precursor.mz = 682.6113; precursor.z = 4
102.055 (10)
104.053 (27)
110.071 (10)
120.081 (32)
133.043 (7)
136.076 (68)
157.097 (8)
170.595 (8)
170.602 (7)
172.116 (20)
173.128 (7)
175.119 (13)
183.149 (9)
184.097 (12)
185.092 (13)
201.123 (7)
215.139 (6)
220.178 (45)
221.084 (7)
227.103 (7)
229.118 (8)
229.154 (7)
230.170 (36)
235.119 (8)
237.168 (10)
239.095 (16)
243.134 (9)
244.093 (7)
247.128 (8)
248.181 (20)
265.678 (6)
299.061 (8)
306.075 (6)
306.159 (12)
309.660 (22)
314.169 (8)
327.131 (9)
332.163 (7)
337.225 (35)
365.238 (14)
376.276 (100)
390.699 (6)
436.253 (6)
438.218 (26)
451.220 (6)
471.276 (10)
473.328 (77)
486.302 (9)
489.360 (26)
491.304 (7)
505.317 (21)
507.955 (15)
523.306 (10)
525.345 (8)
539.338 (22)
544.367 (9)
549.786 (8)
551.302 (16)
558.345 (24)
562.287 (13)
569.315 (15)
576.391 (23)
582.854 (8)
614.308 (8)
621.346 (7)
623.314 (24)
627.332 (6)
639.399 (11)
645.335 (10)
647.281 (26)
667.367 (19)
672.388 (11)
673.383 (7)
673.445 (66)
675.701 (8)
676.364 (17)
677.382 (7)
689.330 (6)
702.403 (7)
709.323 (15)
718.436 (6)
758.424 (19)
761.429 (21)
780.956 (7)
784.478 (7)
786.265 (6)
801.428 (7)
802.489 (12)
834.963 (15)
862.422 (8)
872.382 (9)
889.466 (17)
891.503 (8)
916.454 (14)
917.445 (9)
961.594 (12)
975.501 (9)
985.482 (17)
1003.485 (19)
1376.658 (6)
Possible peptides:
#1 [+229.1629]-NTINEDSLEMVTSYVEPSLK[+229.1629] - 99%
Calculated mass: 2726.4090 Da | Matched intensity: 34% | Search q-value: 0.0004 | Protein: Glutamine--tRNA ligase (glnS, A0ABX6NML9) | Protein positions: 496-515 | Measured neutral mass: 2726.416 Da | Order not shown by the fragments: N1-I3, L8-M10, V11-V15
Interpreted peaks:
102.055: E immonium
104.053: M immonium
136.076: Y immonium
230.170: cleaved tag
332.163: int MVT
337.225: y(4)^2
376.276: y(1)
451.220: int VTSY
489.360: y(2)
558.345: b(3)
576.391: y(3)
672.388: b(4)
673.445: y(4)
784.478: y(5)-H2O
801.428: b(5)
802.489: y(5)
916.454: b(6)
985.482: b(7)-H2O
1003.485: b(7)
1376.658: b(10)

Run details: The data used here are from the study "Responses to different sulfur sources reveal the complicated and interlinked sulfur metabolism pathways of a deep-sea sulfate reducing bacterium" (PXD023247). This one is from Oceanidesulfovibrio marinus. Experimental condition: run type: fraction series; strain: CS1; material: cells. The digesting enzyme was trypsin. MS instrument: Q Exactive Plus | fragmentation: HCD.